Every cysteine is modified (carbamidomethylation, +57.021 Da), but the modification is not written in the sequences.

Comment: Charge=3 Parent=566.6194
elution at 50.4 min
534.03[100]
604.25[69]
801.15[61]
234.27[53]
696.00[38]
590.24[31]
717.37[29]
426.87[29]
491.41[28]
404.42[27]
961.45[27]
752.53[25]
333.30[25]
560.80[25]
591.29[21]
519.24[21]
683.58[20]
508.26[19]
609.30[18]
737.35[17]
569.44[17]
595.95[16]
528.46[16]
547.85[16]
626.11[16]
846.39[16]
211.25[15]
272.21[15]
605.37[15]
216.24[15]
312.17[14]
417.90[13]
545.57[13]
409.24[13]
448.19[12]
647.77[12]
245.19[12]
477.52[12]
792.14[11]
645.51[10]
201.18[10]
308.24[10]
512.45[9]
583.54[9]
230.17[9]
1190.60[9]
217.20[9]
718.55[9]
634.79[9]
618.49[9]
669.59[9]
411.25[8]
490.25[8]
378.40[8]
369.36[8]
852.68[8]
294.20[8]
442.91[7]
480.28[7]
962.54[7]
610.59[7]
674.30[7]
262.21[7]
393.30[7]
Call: FNAIGSGFSGGLAALCR
Chance of being right: 0.90
Chemical formula: C74H116N22O22S
Matched intensity: 20%
Cleavages seen: 5 of 16
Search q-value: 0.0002
Order not shown by the fragments: F1-N2, I4-S9, G10-A13, L15-R17
Fragment ions:
534.03[100] [unknown]
604.25[69] [unknown]
801.15[61] [unknown]
234.27[53] [a(2)]
696.00[38] [unknown]
590.24[31] [y(5) or b(6)]
717.37[29] [unknown]
426.87[29] [unknown]
491.41[28] [unknown]
404.42[27] [unknown]
961.45[27] [unknown]
752.53[25] [unknown]
333.30[25] [b(3)]
560.80[25] [parent-H2O³⁺]
591.29[21] [unknown]
519.24[21] [y(4)]
683.58[20] [y(14)²⁺]
508.26[19] [unknown]
609.30[18] [unknown]
737.35[17] [unknown]
569.44[17] [unknown]
595.95[16] [unknown]
528.46[16] [unknown]
547.85[16] [unknown]
626.11[16] [b(14)²⁺]
846.39[16] [unknown]
211.25[15] [unknown]
272.21[15] [unknown]
605.37[15] [unknown]
216.24[15] [unknown]
312.17[14] [unknown]
417.90[13] [unknown]
545.57[13] [unknown]
409.24[13] [y(8)²⁺]
448.19[12] [y(3)]
647.77[12] [unknown]
245.19[12] [unknown]
477.52[12] [unknown]
792.14[11] [unknown]
645.51[10] [unknown]
201.18[10] [unknown]
308.24[10] [unknown]
512.45[9] [unknown]
583.54[9] [unknown]
230.17[9] [unknown]
1190.60[9] [unknown]
217.20[9] [unknown]
718.55[9] [unknown]
634.79[9] [unknown]
618.49[9] [unknown]
669.59[9] [unknown]
411.25[8] [unknown]
490.25[8] [unknown]
378.40[8] [unknown]
369.36[8] [unknown]
852.68[8] [unknown]
294.20[8] [unknown]
442.91[7] [unknown]
480.28[7] [unknown]
962.54[7] [unknown]
610.59[7] [unknown]
674.30[7] [y(14)-H2O²⁺]
262.21[7] [b(2)]
393.30[7] [unknown]

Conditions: Sample source (organism): Bacillus subtilis subsp. subtilis NCIB 3610 = ATCC 6051 = DSM 10. Enzymatic digestion was performed using trypsin. Precursor fragmentation: HCD. Fragment m/z values are accurate only to about 0.5.